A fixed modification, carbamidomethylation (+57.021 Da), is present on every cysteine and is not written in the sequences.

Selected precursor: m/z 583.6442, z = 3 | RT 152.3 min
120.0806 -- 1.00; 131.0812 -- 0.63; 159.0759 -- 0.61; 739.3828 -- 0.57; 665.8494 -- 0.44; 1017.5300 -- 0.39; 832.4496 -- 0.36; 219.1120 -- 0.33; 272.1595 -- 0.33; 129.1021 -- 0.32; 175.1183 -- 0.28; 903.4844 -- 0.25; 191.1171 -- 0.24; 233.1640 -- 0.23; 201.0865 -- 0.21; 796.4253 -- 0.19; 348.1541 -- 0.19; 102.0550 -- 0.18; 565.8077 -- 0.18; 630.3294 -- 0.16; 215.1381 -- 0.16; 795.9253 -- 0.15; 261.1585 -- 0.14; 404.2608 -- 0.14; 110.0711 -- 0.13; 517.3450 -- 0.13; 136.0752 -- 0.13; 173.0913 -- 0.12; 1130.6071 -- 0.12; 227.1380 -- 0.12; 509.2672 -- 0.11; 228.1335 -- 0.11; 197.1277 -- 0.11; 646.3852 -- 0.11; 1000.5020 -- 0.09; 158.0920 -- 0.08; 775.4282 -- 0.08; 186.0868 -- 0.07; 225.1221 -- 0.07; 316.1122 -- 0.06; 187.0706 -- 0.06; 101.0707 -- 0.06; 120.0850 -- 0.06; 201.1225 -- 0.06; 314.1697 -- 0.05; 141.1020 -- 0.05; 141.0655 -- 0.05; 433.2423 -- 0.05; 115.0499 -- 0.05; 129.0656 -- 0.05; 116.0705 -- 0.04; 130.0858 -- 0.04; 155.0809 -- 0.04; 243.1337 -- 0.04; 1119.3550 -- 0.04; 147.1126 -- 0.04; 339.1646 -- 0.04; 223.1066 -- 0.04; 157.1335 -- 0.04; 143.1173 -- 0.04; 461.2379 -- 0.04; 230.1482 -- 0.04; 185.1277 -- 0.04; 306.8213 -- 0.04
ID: SALFAEINAGEEITKR
Confidence in the match: firm
Could also be: none
Modified residues: none
Precursor error: +0.2 ppm
Share of listed intensity explained: 87%
Bonds covered: 13 of 15
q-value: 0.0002
Neutral mass: 1747.911 Da
Residues whose order the peaks leave open: S1-A2, T14-K15
Identified fragments:
120.0806  Imm-F
131.0812  a2
159.0759  b2
739.3828  y13^2+
665.8494  y12^2+
1017.5300  y9
832.4496  y7
219.1120  int(FA)
272.1595  b3
175.1183  y1
903.4844  y8
191.1171  int(FA-28)
233.1640  int(LF-28)
201.0865  int(AE)
796.4253  y14^2+ isotope
348.1541  int(FAE)
102.0550  Imm-E
565.8077  y10^2+
630.3294  y11^2+
215.1381  int(IT)
795.9253  y14^2+
261.1585  int(LF)
404.2608  y3
517.3450  y4
173.0913  int(AE-28)
1130.6071  y10
509.2672  y9^2+
228.1335  int(IN)
197.1277  int(IT-18)
646.3852  y5
1000.5020  y9-17
158.0920  y1-17
775.4282  y6
186.0868  int(NA)
225.1221  int(EI-18)
316.1122  int(GEE)
187.0706  int(GE)
101.0707  int(AG-28)
314.1697  int(AEI)
141.0655  b2-18
129.0656  int(AG)
243.1337  int(EI)
157.1335  int(AL-28)
461.2379  int(LFAE)
230.1482  int(TK)
185.1277  int(AL)

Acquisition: Derived from Brugia malayi. The sample: material: whole worms; time: adult male; treatment: PNGase F deglycosylation in 18O water; extract: total tryptic peptides (no enrichment). The digestion used trypsin. Instrument | Q Exactive.